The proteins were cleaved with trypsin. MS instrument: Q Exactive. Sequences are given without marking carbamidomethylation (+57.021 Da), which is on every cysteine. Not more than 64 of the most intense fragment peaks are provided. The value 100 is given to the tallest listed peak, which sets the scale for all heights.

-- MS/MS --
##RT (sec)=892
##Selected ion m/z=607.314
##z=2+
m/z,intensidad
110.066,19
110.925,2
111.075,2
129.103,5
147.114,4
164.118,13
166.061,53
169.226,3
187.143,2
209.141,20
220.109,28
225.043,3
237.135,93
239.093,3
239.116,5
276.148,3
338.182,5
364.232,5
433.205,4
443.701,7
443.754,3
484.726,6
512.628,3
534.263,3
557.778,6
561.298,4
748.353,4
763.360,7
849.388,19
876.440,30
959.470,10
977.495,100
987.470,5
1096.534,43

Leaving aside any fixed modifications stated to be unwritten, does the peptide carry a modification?
None to report.

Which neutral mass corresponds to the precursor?
Taking the proton mass 1.00728 off the m/z and then multiplying by 2 gives 1212.613 Da.

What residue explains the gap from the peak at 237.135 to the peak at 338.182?
With a residue mass of 101.048, threonine (T) matches the gap of 101.047.

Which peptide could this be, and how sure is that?
VHTLSDREEK - high

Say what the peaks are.
129.103 y1-H2O | 147.114 y1 | 209.141 a2 | 237.135 b2 | 239.116 internal HT | 338.182 b3 | 534.263 b9++ | 557.778 y9++ | 561.298 y4 | 763.360 y6 | 876.440 y7 | 959.470 y8-H2O | 977.495 y8 | 1096.534 y9-H2O

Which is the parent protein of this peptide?
Oligopeptidase F (pepF, A0A0B7GXV6, Treponema phagedenis), residues 157 to 166.